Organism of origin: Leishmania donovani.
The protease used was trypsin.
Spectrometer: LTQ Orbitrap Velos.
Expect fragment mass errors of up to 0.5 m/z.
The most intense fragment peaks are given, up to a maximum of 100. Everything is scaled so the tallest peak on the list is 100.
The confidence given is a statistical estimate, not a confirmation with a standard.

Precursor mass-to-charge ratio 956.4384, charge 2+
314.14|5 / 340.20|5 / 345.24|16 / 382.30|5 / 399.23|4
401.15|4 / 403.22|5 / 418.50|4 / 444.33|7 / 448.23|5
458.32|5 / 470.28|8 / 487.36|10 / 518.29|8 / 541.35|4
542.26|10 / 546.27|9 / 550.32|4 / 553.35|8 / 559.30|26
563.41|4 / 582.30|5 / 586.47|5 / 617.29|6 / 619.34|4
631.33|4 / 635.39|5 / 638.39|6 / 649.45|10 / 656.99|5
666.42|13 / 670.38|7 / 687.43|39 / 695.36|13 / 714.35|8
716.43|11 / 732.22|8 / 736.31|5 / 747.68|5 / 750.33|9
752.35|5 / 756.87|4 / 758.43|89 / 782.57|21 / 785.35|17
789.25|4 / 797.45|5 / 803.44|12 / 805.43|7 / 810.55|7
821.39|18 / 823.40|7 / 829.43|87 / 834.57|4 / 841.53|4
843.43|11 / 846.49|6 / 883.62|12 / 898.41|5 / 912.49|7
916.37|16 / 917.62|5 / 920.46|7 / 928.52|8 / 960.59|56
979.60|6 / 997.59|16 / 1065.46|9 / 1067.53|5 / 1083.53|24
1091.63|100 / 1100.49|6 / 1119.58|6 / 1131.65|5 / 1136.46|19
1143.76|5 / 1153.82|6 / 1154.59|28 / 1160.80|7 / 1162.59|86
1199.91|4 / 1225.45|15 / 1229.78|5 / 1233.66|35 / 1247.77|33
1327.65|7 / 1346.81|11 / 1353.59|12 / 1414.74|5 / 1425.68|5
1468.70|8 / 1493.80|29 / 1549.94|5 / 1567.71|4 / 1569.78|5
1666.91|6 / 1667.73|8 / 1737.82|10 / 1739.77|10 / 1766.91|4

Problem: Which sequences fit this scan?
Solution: DESSPYAAMMAAQDVVAR, 99%

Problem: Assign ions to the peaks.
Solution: 314.14 [b3-H2O], 345.24 [y3], 401.15 [b4-H2O], 444.33 [y4], 541.35 [y5-H2O], 542.26 [y5-NH3], 546.27 [y10(2+)], 559.30 [y5], 670.38 [y6-NH3], 687.43 [y6], 750.33 [b7], 758.43 [y7], 803.44 [b8-H2O], 821.39 [b8], 829.43 [y8], 834.57 [y16(2+)], 960.59 [y9], 1065.46 [b10-H2O], 1083.53 [b10], 1091.63 [y10], 1136.46 [b11-H2O], 1154.59 [b11], 1162.59 [y11], 1225.45 [b12], 1233.66 [y12], 1353.59 [b13], 1468.70 [b14], 1493.80 [y14], 1567.71 [b15], 1737.82 [b17]

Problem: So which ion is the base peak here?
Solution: The peak at m/z 1091.63 belongs to y10, i.e. the last 10 residues (MMAAQDVVAR), charge 1+.

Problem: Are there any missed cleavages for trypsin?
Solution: There are none.